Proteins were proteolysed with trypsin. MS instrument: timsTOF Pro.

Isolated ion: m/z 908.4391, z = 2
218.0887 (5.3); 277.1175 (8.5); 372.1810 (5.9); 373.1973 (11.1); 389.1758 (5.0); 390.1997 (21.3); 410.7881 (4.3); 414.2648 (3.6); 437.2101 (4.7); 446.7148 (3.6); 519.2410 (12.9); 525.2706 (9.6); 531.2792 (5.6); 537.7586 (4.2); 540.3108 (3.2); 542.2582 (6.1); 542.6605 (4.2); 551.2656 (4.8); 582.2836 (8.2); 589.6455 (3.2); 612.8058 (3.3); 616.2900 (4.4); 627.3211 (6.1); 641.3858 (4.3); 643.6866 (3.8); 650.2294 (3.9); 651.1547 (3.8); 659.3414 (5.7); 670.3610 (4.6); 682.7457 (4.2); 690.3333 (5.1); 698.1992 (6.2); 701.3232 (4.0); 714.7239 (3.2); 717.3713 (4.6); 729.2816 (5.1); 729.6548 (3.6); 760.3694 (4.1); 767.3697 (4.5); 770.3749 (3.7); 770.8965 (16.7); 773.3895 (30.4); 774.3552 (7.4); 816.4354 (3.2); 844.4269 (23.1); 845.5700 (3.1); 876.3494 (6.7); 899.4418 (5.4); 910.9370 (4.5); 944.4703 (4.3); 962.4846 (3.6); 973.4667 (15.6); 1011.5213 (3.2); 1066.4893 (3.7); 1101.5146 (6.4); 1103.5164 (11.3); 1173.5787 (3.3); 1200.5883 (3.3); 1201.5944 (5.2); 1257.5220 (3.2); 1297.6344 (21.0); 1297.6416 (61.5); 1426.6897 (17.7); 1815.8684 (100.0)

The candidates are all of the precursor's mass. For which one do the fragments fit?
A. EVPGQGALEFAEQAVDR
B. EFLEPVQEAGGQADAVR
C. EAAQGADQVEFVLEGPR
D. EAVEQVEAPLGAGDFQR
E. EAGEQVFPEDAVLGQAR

Select B (EFLEPVQEAGGQADAVR).

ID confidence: 99%
Peak assignments: 531.2792 y5, 659.3414 y6, 773.3895 y8, 844.4269 y9, 973.4667 y10, 1101.5146 y11, 551.2656 y11²⁺, 1200.5883 y12, 1297.6416 y13, 1426.6897 y14, 770.3749 y15²⁺, 277.1175 b2, 390.1997 b3, 519.2410 b4, 616.2900 b5, 542.2582 y11-H2O²⁺, 899.4418 prec-H2O²⁺, 1815.8684 prec, 582.2836 internal PVQEAG